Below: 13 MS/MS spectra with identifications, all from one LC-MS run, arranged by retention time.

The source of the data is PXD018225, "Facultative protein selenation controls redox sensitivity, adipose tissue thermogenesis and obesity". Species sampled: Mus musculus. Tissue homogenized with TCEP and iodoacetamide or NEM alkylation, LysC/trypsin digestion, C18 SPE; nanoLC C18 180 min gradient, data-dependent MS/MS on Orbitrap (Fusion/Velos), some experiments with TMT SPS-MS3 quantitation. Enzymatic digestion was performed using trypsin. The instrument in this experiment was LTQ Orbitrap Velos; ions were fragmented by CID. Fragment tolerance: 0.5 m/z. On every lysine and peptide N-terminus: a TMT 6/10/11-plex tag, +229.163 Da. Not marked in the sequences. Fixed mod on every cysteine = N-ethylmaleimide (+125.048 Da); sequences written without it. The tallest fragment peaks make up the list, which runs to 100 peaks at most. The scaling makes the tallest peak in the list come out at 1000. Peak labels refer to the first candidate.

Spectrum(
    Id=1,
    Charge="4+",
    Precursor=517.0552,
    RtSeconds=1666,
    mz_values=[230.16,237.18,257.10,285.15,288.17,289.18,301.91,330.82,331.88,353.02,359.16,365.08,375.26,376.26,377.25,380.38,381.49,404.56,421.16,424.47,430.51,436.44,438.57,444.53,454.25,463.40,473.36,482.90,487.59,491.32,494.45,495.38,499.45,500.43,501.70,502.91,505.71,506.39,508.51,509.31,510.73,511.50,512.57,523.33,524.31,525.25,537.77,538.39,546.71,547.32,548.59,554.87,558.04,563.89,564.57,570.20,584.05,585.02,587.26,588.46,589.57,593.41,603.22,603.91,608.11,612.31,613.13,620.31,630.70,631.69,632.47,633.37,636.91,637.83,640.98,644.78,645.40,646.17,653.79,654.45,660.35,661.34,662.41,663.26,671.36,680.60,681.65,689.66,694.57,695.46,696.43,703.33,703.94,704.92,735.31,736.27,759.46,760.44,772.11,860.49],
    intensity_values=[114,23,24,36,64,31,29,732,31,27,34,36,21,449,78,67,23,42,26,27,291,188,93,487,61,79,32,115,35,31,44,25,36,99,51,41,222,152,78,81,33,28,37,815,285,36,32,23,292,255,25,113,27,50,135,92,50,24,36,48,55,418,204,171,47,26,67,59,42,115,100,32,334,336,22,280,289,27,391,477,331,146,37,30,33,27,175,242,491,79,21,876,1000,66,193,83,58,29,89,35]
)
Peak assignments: 376.26 (y1 +K) | 523.33 (y2 +F) | 660.35 (y3 +H) | 330.82 (y3++) | 759.46 (y4 +V) | 860.49 (y5 +T) | 444.53 (y7+++ +KI) | 482.90 (y8+++ +D) | 554.87 (y10+++ +SE) | 491.32 (b3 +SSS) | 620.31 (b4 +E) | 735.31 (b5 +D) | 546.71 (b6++ +K) | 653.79 (b8++ +IT) | 703.33 (b9++ +V) | 772.11 (b10++ +H) | 506.39 (y2-NH3) | 694.57 (b9-H2O++) | 603.22 (b7++ or b4-NH3) | 377.25 (y1 13C) | 524.31 (y2 13C) | 661.34 (y3 13C) | 736.27 (b5 13C) | 760.44 (y4 13C)
Possible peptides:
1. SSSEDKITVHFK - 99%
Molecular formula: C84[13C]12H156N19[15N]3O27 | Theoretical neutral mass: 2064.1824 Da | Precursor error: +4.5 ppm

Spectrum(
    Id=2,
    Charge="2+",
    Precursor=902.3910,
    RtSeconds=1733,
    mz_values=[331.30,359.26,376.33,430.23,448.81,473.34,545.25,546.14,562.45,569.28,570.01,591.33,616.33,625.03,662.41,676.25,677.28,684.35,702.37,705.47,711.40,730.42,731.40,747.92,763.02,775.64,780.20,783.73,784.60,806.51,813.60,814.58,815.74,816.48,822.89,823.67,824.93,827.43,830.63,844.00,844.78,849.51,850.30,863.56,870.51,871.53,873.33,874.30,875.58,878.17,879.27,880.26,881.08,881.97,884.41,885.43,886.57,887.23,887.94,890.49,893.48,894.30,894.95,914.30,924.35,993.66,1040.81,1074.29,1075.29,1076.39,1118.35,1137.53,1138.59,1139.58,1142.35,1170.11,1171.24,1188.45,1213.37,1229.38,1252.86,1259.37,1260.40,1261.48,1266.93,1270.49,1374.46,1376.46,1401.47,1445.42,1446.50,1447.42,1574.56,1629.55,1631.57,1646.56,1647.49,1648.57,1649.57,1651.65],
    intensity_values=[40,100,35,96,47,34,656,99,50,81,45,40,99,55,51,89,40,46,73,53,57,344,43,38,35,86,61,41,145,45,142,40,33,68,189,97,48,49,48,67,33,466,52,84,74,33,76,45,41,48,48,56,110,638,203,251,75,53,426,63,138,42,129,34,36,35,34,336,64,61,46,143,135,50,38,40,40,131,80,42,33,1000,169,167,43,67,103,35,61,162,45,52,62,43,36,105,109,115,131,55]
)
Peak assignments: 591.33 (y4) | 1074.29 (y8) | 1188.45 (y9 +N) | 1259.37 (y10 +A) | 1374.46 (y11 +D) | 1445.42 (y12 +A) | 359.26 (b1 +E) | 430.23 (b2 +A) | 545.25 (b3 +D) | 616.33 (b4 +A) | 730.42 (b5 +N) | 827.43 (b6 +P) | 914.30 (b7 +S) | 1142.35 (b8 +C) | 1213.37 (b9 +A) | 1270.49 (b10 +G) | 1401.47 (b11 +M) | 1629.55 (b12 +C) | 873.33 (y6-NH3) | 331.30 (a1) | 702.37 (a5) | 893.48 (precursor-H2O++) | 546.14 (b3 13C) | 731.40 (b5 13C) | 874.30 (y6-NH3 13C) | 1075.29 (y8 13C) | 1260.40 (y10 13C) | 1446.50 (y12 13C)
Possible peptides:
1. EADANPSCAGMCR - 99%
Molecular formula: C69[13C]4H115N20[15N]O26S3 | Theoretical neutral mass: 1802.7589 Da | Precursor error: +4.7 ppm

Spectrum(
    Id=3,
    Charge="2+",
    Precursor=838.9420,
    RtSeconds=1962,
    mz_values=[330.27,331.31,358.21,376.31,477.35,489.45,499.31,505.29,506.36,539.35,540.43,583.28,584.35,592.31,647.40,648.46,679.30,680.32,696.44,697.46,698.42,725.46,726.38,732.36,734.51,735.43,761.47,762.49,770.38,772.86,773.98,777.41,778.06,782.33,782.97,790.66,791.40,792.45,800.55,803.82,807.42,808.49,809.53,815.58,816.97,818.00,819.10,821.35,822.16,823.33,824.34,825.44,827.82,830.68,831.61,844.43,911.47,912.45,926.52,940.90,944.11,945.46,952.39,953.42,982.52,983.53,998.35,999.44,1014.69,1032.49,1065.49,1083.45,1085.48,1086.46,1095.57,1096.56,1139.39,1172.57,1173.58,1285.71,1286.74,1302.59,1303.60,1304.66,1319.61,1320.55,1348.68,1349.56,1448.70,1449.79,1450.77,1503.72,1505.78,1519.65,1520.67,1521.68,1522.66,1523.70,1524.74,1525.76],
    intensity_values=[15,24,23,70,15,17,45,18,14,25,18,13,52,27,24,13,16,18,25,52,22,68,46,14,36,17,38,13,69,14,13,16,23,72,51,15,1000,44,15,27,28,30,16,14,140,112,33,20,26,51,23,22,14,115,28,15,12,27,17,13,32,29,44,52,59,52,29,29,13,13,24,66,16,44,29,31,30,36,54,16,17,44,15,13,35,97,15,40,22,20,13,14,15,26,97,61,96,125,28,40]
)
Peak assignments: 376.31 (y1 +K) | 539.35 (y2 +Y) | 725.46 (y3 +W) | 1172.57 (y8) | 1319.61 (y9 +F) | 592.31 (b3 +QFS) | 823.33 (b6 +SSG) | 952.39 (b7 +E) | 1302.59 (y9-NH3) | 824.34 (b6 13C) | 1303.60 (y9-NH3 13C)
Possible peptides:
1. QFSSSGEWYK - 90%
Molecular formula: C72[13C]8H115N15[15N]2O22 | Theoretical neutral mass: 1675.8612 Da | Precursor error: +4.9 ppm

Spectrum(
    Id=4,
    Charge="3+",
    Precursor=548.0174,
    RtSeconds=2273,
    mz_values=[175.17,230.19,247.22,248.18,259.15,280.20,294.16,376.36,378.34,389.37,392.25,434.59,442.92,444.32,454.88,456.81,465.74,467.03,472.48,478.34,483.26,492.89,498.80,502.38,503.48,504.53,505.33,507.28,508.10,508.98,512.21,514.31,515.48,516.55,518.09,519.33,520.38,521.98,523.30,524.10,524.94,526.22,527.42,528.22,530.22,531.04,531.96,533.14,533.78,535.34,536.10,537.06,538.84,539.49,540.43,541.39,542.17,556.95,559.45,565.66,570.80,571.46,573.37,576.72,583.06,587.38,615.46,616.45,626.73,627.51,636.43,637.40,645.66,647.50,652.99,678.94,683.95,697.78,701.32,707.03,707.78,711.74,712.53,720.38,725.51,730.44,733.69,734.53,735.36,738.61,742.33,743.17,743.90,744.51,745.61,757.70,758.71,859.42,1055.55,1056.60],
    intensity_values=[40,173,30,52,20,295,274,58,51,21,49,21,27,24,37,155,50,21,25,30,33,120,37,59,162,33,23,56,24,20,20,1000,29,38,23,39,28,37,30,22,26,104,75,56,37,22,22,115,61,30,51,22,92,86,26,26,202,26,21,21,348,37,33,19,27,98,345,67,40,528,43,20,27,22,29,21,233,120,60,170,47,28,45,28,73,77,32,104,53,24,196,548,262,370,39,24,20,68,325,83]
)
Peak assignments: 175.17 (y1 +R) | 502.38 (y4 +ILT) | 615.46 (y5 +I) | 730.44 (y6 +D) | 859.42 (y7 +E) | 1055.55 (y9 +PV) | 587.38 (b1 +K) | 294.16 (b1++) | 456.81 (b4++ +PVE) | 514.31 (b5++ +D) | 570.80 (b6++ +I) | 627.51 (b7++ +I) | 683.95 (b8++ +L) | 734.53 (b9++ +T) | 542.17 (precursor-H2O+++) | 616.45 (y5 13C) | 1056.60 (y9 13C)
Possible peptides:
1. KPVEDIILTR - 99%
Molecular formula: C69[13C]8H134N16[15N]2O20 | Theoretical neutral mass: 1641.0231 Da | Precursor error: +4.4 ppm

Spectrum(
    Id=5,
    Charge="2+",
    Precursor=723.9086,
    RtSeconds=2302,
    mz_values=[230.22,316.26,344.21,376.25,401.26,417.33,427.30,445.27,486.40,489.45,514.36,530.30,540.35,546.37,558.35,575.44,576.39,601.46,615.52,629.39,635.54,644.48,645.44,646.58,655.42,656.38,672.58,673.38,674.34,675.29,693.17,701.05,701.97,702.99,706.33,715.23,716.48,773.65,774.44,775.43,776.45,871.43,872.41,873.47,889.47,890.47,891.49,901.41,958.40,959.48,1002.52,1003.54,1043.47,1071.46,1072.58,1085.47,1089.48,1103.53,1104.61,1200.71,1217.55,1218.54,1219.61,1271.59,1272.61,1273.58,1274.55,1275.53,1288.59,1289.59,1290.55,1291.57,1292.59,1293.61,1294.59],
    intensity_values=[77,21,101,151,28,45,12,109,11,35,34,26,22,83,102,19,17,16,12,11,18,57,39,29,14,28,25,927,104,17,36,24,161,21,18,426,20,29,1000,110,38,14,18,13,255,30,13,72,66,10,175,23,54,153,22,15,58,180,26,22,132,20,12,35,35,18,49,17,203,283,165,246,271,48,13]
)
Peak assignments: 376.25 (y1 +K) | 489.45 (y2 +L) | 546.37 (y3 +G) | 774.44 (y4 +C) | 889.47 (y5 +D) | 1002.52 (y6 +L) | 1103.53 (y7 +T) | 344.21 (b1 +N) | 445.27 (b2 +T) | 558.35 (b3 +L) | 673.38 (b4 +D) | 901.41 (b5 +C) | 958.40 (b6 +G) | 1071.46 (b7 +L) | 540.35 (b3-H2O) | 656.38 (b4-NH3) | 316.26 (a1) | 417.33 (a2) | 530.30 (a3) | 1043.47 (a7) | 715.23 (precursor-H2O++) | 674.34 (b4 13C) | 775.43 (y4 13C) | 890.47 (y5 13C) | 959.48 (b6 13C) | 1003.54 (y6 13C) | 1072.58 (b7 13C) | 1104.61 (y7 13C)
Possible peptides:
1. NTLDCGLK - 99%
Molecular formula: C57[13C]8H109N13[15N]2O19S | Theoretical neutral mass: 1445.7954 Da | Precursor error: +5.0 ppm

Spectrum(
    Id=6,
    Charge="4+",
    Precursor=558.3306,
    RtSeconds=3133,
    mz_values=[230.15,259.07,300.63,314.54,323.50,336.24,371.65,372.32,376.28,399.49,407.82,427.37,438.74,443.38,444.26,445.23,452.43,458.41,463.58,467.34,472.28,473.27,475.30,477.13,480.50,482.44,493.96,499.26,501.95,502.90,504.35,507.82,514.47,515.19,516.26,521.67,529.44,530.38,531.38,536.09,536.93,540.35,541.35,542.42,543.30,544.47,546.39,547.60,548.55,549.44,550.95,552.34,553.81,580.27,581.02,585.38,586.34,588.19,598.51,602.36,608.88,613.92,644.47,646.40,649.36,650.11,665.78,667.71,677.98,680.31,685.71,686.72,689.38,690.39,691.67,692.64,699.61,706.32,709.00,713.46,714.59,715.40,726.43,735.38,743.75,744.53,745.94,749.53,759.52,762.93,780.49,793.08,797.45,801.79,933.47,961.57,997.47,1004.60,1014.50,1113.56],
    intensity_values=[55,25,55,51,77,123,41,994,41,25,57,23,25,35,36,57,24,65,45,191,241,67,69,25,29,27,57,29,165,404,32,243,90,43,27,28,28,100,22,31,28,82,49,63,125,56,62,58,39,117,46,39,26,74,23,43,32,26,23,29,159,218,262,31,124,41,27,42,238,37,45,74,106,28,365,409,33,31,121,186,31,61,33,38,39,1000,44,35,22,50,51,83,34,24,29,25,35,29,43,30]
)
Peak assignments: 933.47 (y7) | 1004.60 (y8 +A) | 502.90 (y8++) | 608.88 (y10++ +VL) | 644.47 (y11++ +A) | 709.00 (y12++ +E) | 744.53 (y13++ +A) | 499.26 (b2 +LR) | 372.32 (b4++ +ED) | 472.28 (b6++ +AE) | 1014.50 (b7 +A) | 507.82 (b7++) | 1113.56 (b8 +V) | 613.92 (b9++ +L) | 649.36 (b10++ +A) | 677.98 (b11++ +G) | 713.46 (b12++ +A) | 514.47 (y2-H2O) | 689.38 (y4-NH3) | 793.08 (y14-H2O++) | 467.34 (y7++ or y12-H2O+++) | 690.39 (y4-NH3 13C)
Possible peptides:
1. LREDAEAVLAGAVSSKR - 99%
Molecular formula: C90[13C]8H170N26[15N]2O30 | Theoretical neutral mass: 2229.2847 Da | Precursor error: +3.9 ppm

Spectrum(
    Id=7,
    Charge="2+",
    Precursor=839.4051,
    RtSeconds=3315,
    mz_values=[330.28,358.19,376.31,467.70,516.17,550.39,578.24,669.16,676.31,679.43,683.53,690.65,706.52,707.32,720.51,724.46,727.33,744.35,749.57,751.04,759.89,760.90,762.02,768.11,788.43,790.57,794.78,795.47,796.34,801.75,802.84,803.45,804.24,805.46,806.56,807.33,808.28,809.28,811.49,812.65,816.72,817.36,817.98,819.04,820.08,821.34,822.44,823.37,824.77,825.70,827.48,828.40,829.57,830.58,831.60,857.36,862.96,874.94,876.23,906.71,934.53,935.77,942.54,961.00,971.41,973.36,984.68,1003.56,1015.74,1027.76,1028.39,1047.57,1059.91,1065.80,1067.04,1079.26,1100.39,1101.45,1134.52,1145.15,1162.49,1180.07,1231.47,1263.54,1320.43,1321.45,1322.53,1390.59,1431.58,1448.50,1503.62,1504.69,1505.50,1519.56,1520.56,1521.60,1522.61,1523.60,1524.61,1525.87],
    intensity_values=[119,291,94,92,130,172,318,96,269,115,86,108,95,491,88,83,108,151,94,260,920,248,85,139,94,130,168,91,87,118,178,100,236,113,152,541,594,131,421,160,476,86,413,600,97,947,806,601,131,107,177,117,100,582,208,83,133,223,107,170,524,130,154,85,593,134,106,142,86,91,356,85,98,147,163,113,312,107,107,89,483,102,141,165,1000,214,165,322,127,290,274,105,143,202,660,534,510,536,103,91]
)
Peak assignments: 516.17 (y3 +CLR) | 744.35 (y4 +C) | 857.36 (y5 +L) | 971.41 (y6 +N) | 1100.39 (y7 +E) | 1263.54 (y8 +Y) | 1320.43 (y9 +G) | 358.19 (b1 +Q) | 578.24 (b3 +GY) | 707.32 (b4 +E) | 821.34 (b5 +N) | 934.53 (b6 +L) | 1162.49 (b7 +C) | 1390.59 (b8 +C) | 1503.62 (b9 +L) | 803.45 (b5-H2O) | 330.28 (a1) | 1134.52 (a7) | 830.58 (precursor-H2O++) | 1101.45 (y7 13C) | 1321.45 (y9 13C) | 1504.69 (b9 13C)
Possible peptides:
1. QGYENLCCLR - 99%
Molecular formula: C69[13C]4H113N18[15N]O22S2 | Theoretical neutral mass: 1676.7854 Da | Precursor error: +6.1 ppm

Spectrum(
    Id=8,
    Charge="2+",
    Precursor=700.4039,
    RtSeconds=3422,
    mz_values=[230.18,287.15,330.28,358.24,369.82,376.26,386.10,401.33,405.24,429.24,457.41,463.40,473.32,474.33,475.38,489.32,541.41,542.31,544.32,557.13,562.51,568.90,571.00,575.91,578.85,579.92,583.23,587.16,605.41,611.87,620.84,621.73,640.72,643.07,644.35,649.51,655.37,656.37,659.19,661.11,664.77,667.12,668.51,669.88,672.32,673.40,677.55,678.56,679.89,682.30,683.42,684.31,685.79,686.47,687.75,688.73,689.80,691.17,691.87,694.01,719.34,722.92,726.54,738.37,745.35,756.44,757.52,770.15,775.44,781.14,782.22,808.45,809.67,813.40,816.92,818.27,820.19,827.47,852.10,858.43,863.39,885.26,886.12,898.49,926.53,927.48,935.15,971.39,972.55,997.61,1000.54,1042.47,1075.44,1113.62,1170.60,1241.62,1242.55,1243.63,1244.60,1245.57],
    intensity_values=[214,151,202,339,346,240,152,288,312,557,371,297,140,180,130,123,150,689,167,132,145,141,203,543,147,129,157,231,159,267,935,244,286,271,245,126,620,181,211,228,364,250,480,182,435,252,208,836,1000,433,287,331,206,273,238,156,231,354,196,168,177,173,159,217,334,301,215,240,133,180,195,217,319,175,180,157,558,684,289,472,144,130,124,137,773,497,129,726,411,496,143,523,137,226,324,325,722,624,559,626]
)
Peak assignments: 644.35 (y5) | 745.35 (y6 +T) | 858.43 (y7 +I) | 971.39 (y8 +L) | 1042.47 (y9 +A) | 1113.62 (y10 +A) | 287.15 (b1 +G) | 358.24 (b2 +A) | 429.24 (b3 +A) | 542.31 (b4 +L) | 655.37 (b5 +I) | 756.44 (b6 +T) | 827.47 (b7 +A) | 926.53 (b8 +V) | 997.61 (b9 +A) | 386.10 (y2-NH3) | 738.37 (b6-H2O) | 330.28 (a2) | 691.17 (precursor-H2O++) | 656.37 (b5 13C) | 927.48 (b8 13C) | 972.55 (y8 13C)
Possible peptides:
1. GAALITAVACR - 99%
Molecular formula: C58[13C]4H107N16[15N]O17S | Theoretical neutral mass: 1398.7856 Da | Precursor error: +5.5 ppm

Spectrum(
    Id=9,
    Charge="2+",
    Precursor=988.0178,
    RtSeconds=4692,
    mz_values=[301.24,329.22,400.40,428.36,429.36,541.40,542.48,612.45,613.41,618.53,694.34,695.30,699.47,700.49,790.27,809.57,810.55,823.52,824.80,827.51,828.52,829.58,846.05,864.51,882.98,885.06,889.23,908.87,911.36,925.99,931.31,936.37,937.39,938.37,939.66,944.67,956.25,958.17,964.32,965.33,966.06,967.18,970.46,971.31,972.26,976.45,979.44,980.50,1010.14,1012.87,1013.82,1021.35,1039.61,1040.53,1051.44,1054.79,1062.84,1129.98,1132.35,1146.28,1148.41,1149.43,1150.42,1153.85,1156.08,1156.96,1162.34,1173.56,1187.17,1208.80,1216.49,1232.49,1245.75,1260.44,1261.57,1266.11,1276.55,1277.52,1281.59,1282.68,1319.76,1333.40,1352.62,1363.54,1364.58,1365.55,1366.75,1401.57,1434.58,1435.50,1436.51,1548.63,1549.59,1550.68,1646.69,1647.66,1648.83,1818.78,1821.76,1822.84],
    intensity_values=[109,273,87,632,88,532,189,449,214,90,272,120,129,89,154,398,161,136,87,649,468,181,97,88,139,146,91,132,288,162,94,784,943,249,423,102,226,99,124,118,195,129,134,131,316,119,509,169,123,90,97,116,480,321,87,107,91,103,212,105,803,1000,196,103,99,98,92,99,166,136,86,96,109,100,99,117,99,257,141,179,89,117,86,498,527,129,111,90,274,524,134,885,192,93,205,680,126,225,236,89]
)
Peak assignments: 694.34 (y5) | 936.37 (y7 +LE) | 1051.44 (y8 +D) | 1148.41 (y9 +P) | 1276.55 (y10 +Q) | 1363.54 (y11 +S) | 1434.58 (y12 +A) | 1646.69 (y14 +VL) | 329.22 (b1 +V) | 428.36 (b2 +V) | 541.40 (b3 +L) | 612.45 (b4 +A) | 699.47 (b5 +S) | 827.51 (b6 +Q) | 1039.61 (b8 +PD) | 1281.59 (b10 +LE) | 809.57 (b6-H2O) | 301.24 (a1) | 400.40 (a2) | 429.36 (b2 13C) | 542.48 (b3 13C) | 613.41 (b4 13C) | 695.30 (y5 13C) | 1040.53 (b8 13C) | 1364.58 (y11 13C)
Possible peptides:
1. VVLASQPDLECGFSR - 99%
Molecular formula: C84[13C]4H140N21[15N]O27S | Theoretical neutral mass: 1974.0084 Da | Precursor error: +6.4 ppm

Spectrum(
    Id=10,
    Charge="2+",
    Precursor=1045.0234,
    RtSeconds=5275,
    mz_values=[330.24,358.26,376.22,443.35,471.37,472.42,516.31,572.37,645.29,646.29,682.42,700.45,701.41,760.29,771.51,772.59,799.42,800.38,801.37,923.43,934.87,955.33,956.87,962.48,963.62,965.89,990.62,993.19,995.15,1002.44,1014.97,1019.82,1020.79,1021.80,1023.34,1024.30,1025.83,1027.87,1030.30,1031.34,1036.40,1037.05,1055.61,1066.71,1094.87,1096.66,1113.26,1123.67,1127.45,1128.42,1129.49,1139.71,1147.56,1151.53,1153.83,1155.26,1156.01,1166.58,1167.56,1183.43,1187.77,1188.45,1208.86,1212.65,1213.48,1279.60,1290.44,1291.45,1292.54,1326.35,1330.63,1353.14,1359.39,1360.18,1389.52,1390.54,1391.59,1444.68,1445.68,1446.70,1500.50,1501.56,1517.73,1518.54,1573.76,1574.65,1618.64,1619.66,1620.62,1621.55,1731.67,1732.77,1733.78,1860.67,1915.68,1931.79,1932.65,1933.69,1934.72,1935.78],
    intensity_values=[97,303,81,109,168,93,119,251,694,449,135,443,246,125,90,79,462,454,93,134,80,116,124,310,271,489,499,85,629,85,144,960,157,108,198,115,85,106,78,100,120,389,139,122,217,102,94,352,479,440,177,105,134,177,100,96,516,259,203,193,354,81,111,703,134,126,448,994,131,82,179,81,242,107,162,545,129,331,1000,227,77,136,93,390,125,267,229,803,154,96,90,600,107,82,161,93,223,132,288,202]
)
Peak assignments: 516.31 (y3 +CLR) | 645.29 (y4 +E) | 760.29 (y5 +D) | 923.43 (y6 +Y) | 1127.45 (y8 +GF) | 1290.44 (y9 +Y) | 1389.52 (y10 +V) | 1517.73 (y11 +Q) | 1618.64 (y12 +T) | 1731.67 (y13 +I) | 358.26 (b1 +Q) | 471.37 (b2 +I) | 572.37 (b3 +T) | 700.45 (b4 +Q) | 799.42 (b5 +V) | 962.48 (b6 +Y) | 1166.58 (b8 +GF) | 1444.68 (b10 +YD) | 1573.76 (b11 +E) | 1500.50 (y11-NH3) | 682.42 (b4-H2O) | 1002.44 (b7-NH3) | 330.24 (a1) | 443.35 (a2) | 771.51 (a5) | 701.41 (b4 13C) | 1167.56 (b8 13C)
Possible peptides:
1. QITQVYGFYDECLR - 99%
Molecular formula: C92[13C]4H142N21[15N]O28S | Theoretical neutral mass: 2088.0189 Da | Precursor error: +6.4 ppm

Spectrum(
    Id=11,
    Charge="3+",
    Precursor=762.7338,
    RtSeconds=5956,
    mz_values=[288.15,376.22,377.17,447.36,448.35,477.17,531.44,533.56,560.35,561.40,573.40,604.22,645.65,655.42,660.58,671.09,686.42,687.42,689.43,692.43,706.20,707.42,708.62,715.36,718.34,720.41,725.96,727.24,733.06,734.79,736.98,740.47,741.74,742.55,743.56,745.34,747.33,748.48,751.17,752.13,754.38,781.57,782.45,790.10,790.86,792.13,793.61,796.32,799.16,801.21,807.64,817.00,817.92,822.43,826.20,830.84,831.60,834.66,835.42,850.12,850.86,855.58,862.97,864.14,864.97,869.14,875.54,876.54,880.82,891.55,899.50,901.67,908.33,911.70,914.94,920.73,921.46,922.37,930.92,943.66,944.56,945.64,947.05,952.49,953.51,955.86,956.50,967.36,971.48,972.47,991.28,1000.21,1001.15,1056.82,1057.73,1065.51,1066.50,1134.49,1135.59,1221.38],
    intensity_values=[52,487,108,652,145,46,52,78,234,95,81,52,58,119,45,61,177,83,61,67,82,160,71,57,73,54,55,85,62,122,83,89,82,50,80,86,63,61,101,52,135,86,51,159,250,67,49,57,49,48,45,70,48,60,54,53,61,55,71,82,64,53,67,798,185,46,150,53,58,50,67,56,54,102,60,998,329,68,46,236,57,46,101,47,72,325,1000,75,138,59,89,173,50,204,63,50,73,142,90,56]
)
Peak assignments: 376.22 (y1 +K) | 447.36 (y2 +A) | 560.35 (y3 +L) | 707.42 (y4 +F) | 822.43 (y5 +D) | 1065.51 (y7 +DQ) | 573.40 (b3 +TEL) | 686.42 (b4 +L) | 743.56 (b5 +G) | 971.48 (b6 +C) | 1134.49 (b7 +Y) | 790.86 (b11++) | 864.14 (b12++ +F) | 920.73 (b13++ +L) | 955.86 (b14++ +A) | 689.43 (y4-H2O) | 781.57 (b11-H2O++) | 947.05 (b14-H2O++) | 377.17 (y1 13C) | 448.35 (y2 13C) | 561.40 (y3 13C) | 687.42 (b4 13C) | 708.62 (y4 13C) | 972.47 (b6 13C) | 1135.59 (b7 13C)
Possible peptides:
1. TELLGCYSDQDFLAK - 99%
Molecular formula: C97[13C]8H162N20[15N]2O32S | Theoretical neutral mass: 2285.1655 Da | Precursor error: +6.1 ppm

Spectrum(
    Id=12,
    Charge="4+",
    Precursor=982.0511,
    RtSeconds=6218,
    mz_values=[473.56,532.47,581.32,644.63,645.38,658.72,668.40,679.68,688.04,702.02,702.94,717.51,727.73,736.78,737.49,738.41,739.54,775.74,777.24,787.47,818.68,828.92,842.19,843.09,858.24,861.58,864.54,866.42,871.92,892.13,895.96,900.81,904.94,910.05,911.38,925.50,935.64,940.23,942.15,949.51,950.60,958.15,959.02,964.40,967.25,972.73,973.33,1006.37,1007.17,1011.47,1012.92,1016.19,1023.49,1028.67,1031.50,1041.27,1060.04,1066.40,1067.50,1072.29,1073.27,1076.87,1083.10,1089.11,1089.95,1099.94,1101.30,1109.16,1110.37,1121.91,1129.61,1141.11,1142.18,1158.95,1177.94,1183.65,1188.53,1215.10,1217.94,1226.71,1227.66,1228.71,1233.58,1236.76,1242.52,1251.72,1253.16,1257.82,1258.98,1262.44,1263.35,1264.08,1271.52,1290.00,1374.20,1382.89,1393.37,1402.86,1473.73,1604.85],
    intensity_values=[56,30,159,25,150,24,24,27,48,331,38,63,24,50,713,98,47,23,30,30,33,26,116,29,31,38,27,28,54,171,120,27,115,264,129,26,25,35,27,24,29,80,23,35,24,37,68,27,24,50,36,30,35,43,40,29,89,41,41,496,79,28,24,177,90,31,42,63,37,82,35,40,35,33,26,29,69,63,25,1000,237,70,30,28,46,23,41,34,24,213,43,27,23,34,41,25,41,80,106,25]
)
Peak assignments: 910.05 (y15++) | 1023.49 (y17++ +LN) | 1072.29 (y18++ +P) | 1226.71 (y21++ +PIV) | 1262.44 (y22++ +A) | 581.32 (b7++) | 645.38 (b8++ +Q) | 1402.86 (b9 +L) | 702.02 (b9++) | 1473.73 (b10 +A) | 737.49 (b10++) | 892.13 (b13++ +PIV) | 842.19 (y22+++ or b12++) | 1121.91 (y19++ or b18-H2O++)
Possible peptides:
1. KGTAETDQLAPIVPLNPGDLTFLGGEDGQKR - 99%
Molecular formula: C165[13C]12H289N42[15N]3O54 | Theoretical neutral mass: 3924.1565 Da | Precursor error: +4.8 ppm

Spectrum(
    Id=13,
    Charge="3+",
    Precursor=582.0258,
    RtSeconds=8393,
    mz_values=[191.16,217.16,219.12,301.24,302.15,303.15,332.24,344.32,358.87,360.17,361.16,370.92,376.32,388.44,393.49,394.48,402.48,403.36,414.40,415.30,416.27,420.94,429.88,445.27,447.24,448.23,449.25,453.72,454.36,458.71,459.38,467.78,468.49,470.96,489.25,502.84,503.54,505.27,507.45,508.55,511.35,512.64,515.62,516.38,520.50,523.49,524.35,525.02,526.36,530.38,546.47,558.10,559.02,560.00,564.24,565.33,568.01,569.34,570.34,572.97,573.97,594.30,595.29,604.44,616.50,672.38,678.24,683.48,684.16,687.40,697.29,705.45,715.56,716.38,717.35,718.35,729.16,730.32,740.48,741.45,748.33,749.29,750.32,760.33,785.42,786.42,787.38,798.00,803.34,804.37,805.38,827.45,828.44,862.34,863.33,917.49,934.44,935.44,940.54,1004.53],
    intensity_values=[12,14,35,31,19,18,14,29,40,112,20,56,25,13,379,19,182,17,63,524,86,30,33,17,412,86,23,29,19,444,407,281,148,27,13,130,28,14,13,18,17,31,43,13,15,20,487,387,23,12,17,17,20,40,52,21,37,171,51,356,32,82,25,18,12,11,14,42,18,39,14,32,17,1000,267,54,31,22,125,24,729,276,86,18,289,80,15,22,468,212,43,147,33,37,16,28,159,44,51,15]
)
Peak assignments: 740.48 (y6) | 827.45 (y7 +S) | 414.40 (y7++) | 940.54 (y8 +I) | 470.96 (y8++) | 705.45 (b5) | 917.49 (b7 +VI) | 459.38 (b7++) | 502.84 (b8++ +S) | 785.42 (b13++) | 687.40 (b5-H2O) | 741.45 (y6 13C) | 828.44 (y7 13C)
Possible peptides:
1. FGAVTVISPLELIR - 90%
Molecular formula: C79[13C]4H139N18[15N]O21 | Theoretical neutral mass: 1743.0497 Da | Precursor error: +3.3 ppm